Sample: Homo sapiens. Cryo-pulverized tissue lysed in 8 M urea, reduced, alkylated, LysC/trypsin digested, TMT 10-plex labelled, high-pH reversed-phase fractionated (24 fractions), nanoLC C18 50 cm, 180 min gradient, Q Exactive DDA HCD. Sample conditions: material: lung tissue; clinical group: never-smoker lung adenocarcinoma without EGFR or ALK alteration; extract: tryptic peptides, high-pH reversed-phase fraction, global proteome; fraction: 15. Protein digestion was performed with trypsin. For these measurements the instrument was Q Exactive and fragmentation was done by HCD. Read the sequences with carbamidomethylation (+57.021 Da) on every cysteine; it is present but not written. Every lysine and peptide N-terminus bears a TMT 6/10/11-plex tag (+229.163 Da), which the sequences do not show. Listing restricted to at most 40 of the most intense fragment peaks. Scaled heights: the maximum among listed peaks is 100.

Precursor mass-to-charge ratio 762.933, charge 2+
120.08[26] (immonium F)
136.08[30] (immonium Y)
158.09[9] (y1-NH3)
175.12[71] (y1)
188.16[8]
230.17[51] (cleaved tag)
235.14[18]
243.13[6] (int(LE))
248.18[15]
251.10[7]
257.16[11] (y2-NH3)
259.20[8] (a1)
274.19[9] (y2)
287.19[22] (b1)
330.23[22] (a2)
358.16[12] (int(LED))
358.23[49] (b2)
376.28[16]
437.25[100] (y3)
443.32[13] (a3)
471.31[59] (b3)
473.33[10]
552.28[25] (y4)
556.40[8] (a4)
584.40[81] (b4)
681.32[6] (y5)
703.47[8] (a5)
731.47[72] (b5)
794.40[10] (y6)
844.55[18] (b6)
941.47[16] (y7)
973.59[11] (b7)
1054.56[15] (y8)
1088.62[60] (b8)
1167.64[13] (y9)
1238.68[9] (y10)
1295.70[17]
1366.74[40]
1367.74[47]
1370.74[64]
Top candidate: GALLFLEDYVR
Match confidence: very strong, 99%
Next best: none
Modifications: only the fixed ones; Molecular formula: C69[13C]4H114N15[15N]O19; Calculated monoisotopic mass: 1523.8551 Da; Share of listed intensity explained: 78%; Backbone bonds with an ion: 10 of 10; Protein match: WASH complex subunit 5 (WASHC5, Q12768); Residues: 1124-1134; Termini: one end was not made by the enzyme; Residues whose order the peaks leave open: none